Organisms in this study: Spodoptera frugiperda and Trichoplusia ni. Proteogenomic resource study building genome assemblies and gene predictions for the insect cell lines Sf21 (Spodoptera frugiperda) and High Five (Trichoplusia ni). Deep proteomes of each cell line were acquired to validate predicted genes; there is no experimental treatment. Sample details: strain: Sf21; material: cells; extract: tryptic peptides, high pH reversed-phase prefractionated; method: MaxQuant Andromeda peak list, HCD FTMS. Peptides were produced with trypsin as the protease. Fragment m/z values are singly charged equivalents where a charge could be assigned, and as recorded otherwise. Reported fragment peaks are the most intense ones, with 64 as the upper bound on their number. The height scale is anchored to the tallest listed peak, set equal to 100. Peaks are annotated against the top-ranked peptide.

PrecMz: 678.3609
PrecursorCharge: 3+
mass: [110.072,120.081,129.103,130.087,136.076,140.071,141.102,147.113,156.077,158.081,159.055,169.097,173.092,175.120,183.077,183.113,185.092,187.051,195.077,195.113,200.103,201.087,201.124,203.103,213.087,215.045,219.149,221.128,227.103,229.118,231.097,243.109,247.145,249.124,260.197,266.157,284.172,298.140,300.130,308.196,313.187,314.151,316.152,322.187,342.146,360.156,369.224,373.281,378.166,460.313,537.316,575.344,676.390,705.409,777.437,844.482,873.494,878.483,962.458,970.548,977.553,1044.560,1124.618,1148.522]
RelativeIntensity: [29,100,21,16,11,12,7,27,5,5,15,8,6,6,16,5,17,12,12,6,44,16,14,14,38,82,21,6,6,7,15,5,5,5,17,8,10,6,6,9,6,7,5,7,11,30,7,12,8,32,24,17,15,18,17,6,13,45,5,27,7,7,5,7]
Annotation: 175.120 is y1 +R | 369.224 is y3 +PP | 537.316 is y5 +PA | 705.409 is y7 +PA | 873.494 is y9 +PA | 970.548 is y10 +P | 201.087 is b2 +AE | 183.077 is b2-H2O | 173.092 is a2
Candidate peptides:
- AEVEPPLPETPPAPAPAPPR, 90%
Molecular formula: C93H145N23O28 | Calculated mass: 2032.0629 Da | Mass error: -1.0 ppm | Share of listed intensity explained: 13% | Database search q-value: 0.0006 | Neutral mass: 2032.061 Da